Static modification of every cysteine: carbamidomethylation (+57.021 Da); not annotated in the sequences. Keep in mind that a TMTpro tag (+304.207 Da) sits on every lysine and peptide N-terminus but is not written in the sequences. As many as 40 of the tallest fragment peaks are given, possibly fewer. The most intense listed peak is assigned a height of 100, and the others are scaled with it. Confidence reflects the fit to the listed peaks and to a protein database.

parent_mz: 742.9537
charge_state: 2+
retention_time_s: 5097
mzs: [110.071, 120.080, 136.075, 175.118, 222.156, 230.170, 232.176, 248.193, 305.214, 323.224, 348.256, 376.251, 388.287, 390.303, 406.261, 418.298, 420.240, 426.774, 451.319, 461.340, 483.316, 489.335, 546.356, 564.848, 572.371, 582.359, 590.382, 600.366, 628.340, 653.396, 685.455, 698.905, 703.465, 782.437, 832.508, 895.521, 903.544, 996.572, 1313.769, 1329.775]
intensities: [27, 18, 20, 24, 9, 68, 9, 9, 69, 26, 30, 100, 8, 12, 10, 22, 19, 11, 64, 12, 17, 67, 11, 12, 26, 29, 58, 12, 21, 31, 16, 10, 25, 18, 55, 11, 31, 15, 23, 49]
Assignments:
- 376.251: b1
- 305.214: cleaved tag
- 489.335: b2
- 451.319: y1
- 590.382: b3
- 832.508: b5
- 653.396: y3
- 903.544: b6
- 348.256: a1
- 582.359: y2
- 572.371: b3-18
- 703.465: b4
- 782.437: y4
- 685.455: b4-18
- 996.572: y6
- 461.340: a2
- 895.521: y5
Possible sequences:
#1 AITIEAMK (99%)
Mods: only the fixed ones | Chemical formula: C54[13C]14H119N11[15N]4O18S | Monoisotopic mass: 1483.8929 Da | Mass error: -0.1 ppm | Backbone bonds with an ion: 7 of 7 | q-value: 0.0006 | Species: Mus musculus | Residues whose order the peaks leave open: none

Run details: Species sampled: Mus musculus. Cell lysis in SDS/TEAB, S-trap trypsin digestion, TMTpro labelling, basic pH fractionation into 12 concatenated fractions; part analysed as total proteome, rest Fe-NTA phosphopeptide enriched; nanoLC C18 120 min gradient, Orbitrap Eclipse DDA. Sample details: material: chondrocytes; extract: total protein (unenriched); fraction: 12. The digest was prepared with trypsin.